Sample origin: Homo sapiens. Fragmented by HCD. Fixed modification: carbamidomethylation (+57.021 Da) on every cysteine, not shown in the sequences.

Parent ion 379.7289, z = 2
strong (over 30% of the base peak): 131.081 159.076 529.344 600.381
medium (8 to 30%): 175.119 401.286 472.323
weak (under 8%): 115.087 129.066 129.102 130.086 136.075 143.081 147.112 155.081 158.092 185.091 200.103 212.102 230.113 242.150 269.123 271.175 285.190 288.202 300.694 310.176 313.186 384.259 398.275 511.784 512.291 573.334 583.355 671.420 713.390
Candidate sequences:
#1 SAAGAILR (confident)
Modifications: none | Chemical formula: C32H59N11O10 | Source protein: Recombining binding protein suppressor of hairless (RBPJ, Q06330) | Precursor neutral mass: 757.443 Da | Residues the ladder does not order: none
Peak annotations:
115.087 AA-CO internal
129.066 AG internal
131.081 a2
143.081 AA internal
158.092 y1-NH3
159.076 b2
175.119 y1
200.103 AAG internal
212.102 b3-H2O
230.113 b3
242.150 GAI internal
269.123 b4-H2O
271.175 y2-NH3
288.202 y2
300.694 y6(2+)
313.186 AGAI internal
384.259 y3-NH3
401.286 y3
472.323 y4
529.344 y5
583.355 y6-NH3
600.381 y6
671.420 y7